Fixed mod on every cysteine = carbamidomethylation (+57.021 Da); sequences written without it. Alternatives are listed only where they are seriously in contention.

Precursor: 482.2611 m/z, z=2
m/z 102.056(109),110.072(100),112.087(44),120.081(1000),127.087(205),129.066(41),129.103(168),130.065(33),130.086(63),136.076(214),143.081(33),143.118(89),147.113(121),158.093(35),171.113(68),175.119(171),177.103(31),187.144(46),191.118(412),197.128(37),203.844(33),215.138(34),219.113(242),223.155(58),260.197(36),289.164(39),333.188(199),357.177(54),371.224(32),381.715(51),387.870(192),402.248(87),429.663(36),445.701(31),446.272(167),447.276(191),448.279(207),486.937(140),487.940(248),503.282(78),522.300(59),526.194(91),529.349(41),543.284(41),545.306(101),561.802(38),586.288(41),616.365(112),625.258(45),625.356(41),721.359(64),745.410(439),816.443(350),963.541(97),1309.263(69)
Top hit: FAELDQLK - 99%
Modified residues: none; Theoretical neutral mass: 962.5073 Da; Precursor mass error: +0.4 ppm; Bond coverage: 6 of 7; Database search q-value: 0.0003; Source protein: Ubiquinone biosynthesis accessory factor UbiJ (ubiJ, A0A6A9JZS7); Precursor neutral mass: 962.508 Da
Fragment matches: 120.081: F immonium, 745.410: y6, 191.118: a2, 816.443: y7, 219.113: b2, 129.103: y1-H2O, 147.113: y1, 616.365: y5, 102.056: E immonium, 503.282: y4, 130.086: y1-NH3, 357.177: int LDQ, 260.197: y2

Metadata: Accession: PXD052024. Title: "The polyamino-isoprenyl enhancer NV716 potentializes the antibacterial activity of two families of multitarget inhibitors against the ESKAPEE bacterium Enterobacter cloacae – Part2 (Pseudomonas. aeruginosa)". The sample is from Pseudomonas aeruginosa BWHPSA046. Recorded for this sample: strain: PAO1; material: total cell lysate; extract: streptavidin enrichment of desthiobiotin-clicked proteins. Digestion protease: trypsin. Spectra were acquired on Q Exactive Plus. The peak lists were processed by MaxQuant, which moves fragments of known charge to their 1+ m/z.